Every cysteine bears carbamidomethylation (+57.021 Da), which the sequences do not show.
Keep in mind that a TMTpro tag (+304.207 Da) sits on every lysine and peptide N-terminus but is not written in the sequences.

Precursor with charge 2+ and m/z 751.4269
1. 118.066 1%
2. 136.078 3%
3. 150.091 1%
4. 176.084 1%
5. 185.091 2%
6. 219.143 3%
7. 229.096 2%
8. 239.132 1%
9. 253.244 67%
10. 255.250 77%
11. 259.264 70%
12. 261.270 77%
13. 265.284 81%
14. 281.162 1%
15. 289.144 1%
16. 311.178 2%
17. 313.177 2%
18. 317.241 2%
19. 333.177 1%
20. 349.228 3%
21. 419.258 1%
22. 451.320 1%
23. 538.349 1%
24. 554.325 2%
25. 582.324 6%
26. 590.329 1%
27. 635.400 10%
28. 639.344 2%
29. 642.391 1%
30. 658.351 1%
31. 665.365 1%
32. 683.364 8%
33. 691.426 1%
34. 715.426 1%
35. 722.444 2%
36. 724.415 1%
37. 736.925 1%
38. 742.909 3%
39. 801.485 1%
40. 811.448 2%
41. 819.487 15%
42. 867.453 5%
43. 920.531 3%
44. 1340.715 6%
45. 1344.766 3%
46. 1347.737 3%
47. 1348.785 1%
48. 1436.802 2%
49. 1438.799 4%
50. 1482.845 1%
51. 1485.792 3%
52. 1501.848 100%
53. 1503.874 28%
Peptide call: NYTPSPSK
Match confidence: fairly high
Theoretical neutral mass: 1500.8433 Da
Intensity explained: 26%
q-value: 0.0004
Protein's organism: Cricetulus griseus
Precursor neutral mass: 1500.839 Da
Specificity: one end was not made by the enzyme
Peak annotations:
y1	451.320
y2	538.349
y3	635.400
y4	722.444
y5	819.487
y6	920.531
b1	419.258
b2	582.324
b3	683.364
b5	867.453
y5-H2O	801.485
b3-H2O	665.365
a2	554.325
precursor-NH3++	742.909
precursor	1501.848
Y immonium	136.078

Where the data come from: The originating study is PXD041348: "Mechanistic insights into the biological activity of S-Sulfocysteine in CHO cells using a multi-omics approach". Sample: Cricetulus griseus. Sample details: run type: fraction series; strain: CHO-K1 GS; material: cells; extract: tryptic peptides, high pH reversed-phase fraction; fraction: fraction 3. The digesting enzyme was trypsin. The data come from timsTOF Pro.